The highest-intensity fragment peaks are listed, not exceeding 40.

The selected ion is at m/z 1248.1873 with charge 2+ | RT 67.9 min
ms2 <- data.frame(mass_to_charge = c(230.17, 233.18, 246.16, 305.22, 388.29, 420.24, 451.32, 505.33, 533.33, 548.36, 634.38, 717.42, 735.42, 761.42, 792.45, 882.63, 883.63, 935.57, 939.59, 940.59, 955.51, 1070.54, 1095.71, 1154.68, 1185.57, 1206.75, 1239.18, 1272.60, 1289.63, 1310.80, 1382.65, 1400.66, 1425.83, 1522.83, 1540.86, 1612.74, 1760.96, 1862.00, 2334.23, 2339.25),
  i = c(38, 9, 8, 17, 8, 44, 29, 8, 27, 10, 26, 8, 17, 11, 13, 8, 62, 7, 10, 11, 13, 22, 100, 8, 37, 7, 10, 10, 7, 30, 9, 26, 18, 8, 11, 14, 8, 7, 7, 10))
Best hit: [+304.2071]-DLTTGYDDSQPDK[+304.2071]K[+304.2071] - almost certain, 99%
Formula: C90[13C]21H178N20[15N]6O37; Precursor error: +9.1 ppm; Intensity explained: 79%; Backbone bonds with an ion: 12 of 13; Protein: Phosphopentomutase (Pgm2, Q7TSV4); Taxon: Mus musculus; Measured neutral mass: 2494.360 Da; Residues the ladder does not order: P11-D12
Identified fragments: y1+ = 451.32 | y2+ = 883.63 | y4+ = 1095.71 | y6+ = 1310.80 | y7+ = 1425.83 | y8+ = 1540.86 | y10+ = 1760.96 | y11+ = 1862.00 | b1+ = 420.24 | b2+ = 533.33 | b3+ = 634.38 | b4+ = 735.42 | b5+ = 792.45 | b6+ = 955.51 | b7+ = 1070.54 | b8+ = 1185.57 | b9+ = 1272.60 | b10+ = 1400.66 | b12+ = 1612.74 | y5-NH3+ = 1206.75 | y8-H2O+ = 1522.83 | b4-H2O+ = 717.42 | b10-H2O+ = 1382.65 | a2+ = 505.33 | p-H2O++ = 1239.18 | tag ion = 305.22

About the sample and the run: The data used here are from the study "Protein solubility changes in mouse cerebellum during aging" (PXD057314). In terms of species, the sample is from Mus musculus. The sample: run type: fraction series; material: cerebellum; fraction: 64. Digested with trypsin. MS2 spectra: HCD, acquired on Orbitrap Exploris 480.